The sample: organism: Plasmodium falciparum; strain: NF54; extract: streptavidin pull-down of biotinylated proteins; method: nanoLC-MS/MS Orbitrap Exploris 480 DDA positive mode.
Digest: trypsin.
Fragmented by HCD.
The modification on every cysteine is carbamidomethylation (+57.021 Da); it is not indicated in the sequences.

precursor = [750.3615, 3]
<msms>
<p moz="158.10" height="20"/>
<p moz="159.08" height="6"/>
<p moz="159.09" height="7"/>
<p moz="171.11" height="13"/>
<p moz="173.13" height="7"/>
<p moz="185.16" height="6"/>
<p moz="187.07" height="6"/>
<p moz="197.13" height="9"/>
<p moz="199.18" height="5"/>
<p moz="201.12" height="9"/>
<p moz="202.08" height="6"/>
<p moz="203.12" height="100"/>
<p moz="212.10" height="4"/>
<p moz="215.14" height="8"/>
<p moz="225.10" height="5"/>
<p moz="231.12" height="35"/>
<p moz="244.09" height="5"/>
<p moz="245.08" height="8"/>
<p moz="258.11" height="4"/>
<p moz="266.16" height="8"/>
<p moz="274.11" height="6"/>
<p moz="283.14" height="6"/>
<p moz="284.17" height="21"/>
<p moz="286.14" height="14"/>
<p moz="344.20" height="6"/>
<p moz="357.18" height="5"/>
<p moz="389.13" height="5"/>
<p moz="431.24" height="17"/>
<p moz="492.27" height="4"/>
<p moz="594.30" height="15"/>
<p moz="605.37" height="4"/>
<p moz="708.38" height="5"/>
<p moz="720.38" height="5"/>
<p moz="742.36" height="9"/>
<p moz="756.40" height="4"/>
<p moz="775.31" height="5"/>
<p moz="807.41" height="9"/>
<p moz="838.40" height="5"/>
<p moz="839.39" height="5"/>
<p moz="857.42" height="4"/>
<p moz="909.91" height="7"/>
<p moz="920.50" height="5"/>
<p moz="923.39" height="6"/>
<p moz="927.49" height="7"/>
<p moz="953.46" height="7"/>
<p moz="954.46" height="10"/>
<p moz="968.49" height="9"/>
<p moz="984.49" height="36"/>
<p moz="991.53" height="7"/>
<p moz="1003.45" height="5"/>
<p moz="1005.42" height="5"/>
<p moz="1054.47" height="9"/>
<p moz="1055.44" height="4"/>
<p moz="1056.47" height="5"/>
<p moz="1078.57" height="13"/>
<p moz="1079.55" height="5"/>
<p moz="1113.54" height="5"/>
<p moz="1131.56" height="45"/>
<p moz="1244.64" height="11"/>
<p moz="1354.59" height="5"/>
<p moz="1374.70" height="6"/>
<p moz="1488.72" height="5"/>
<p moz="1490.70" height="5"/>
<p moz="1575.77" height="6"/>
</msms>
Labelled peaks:
159.08: int GE-28
173.13: int LS-28
187.07: int GE
201.12: int LS
203.12: a_2
231.12: b_2
244.09: int GEG
245.08: int DE
266.16: y_2-18
274.11: int SGE
284.17: y_2
344.20: b_3
389.13: int EGSD
431.24: y_3
594.30: y_4
909.91: y_16(2+)
927.49: y_7
984.49: y_8
1005.42: b_10
1131.56: y_9
1244.64: y_10
1488.72: y_12
1575.77: y_13
Putative peptide: MVLSGEGSDEIFGGYLYFHK
Probability: 0.99
Modified residues: none
Elemental formula: C104H149N23O31S
Error: +5.2 ppm
Explained intensity: 57%
Cleavages seen: 12 of 19
Neutral mass: 2248.063 Da